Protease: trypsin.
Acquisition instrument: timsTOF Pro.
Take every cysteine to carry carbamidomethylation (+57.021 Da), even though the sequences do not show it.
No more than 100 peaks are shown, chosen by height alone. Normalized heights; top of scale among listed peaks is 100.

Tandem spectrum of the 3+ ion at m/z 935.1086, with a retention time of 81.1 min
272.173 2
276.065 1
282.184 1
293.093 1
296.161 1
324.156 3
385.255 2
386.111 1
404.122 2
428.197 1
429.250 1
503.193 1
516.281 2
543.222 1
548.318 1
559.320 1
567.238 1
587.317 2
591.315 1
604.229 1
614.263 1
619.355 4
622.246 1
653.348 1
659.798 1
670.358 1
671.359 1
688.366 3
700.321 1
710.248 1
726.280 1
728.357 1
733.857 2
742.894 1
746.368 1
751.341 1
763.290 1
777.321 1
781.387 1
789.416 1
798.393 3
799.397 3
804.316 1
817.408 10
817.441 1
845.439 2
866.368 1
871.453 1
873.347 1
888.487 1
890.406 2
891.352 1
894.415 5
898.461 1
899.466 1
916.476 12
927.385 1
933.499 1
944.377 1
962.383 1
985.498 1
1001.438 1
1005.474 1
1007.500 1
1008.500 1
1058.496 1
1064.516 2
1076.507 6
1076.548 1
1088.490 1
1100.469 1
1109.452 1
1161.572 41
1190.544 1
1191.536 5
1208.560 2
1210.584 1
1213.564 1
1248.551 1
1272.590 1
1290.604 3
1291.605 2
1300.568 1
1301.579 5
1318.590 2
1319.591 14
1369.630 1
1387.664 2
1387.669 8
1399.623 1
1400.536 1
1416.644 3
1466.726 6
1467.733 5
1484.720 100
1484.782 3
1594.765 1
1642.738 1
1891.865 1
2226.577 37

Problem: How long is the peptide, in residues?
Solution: Number of residues: 25.

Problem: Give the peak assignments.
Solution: 1484.72 is y13+ | 1161.57 is y10+ | 1319.59 is b12+ | 916.48 is b9+ | 817.41 is b8+ | 1387.67 is y12+ | 1076.51 is b10+ | 894.42 is y7+ | 1191.54 is b11+ | 1301.58 is b12-H2O+ | 619.36 is y5+ | 324.16 is PPE internal | 1290.60 is y11+ | 688.37 is b7+ | 1416.64 is b13+ | 404.12 is CDQ internal | 272.17 is y2+ | 385.26 is y3+ | 733.86 is y13-H2O++ | 1064.52 is y9+ | 1291.61 is a12+ | 587.32 is b6+ | 516.28 is b5+ | 548.32 is y4+ | 1594.77 is y14-H2O+ | 614.26 is PGLCDA internal | 670.36 is b7-H2O+ | 429.25 is b4+ | 503.19 is VCDQ internal | 543.22 is PGLCD internal | 428.20 is PGLC internal | 1642.74 is b15+ | 1399.62 is b13-NH3+ | 1008.50 is y8+ iso1 | 1007.50 is y8+ | 898.46 is b9-H2O+ | 671.36 is b7-H2O+ iso1 | 888.49 is a9+ | 899.47 is b9-H2O+ iso1 | 276.07 is CD internal | 591.32 is PPEPGL internal | 789.42 is a8+ | 282.18 is b3+ | 559.32 is a6+

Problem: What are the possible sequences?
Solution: APLFSATEVCDQPPEPGLCDAYIPR - 0.99

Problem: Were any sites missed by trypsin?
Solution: Missed sites: 0.

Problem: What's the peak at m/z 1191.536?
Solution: At m/z 1191.536 the ion is b11+, which denotes the first 11 residues (APLFSATEVCD), charge 1+.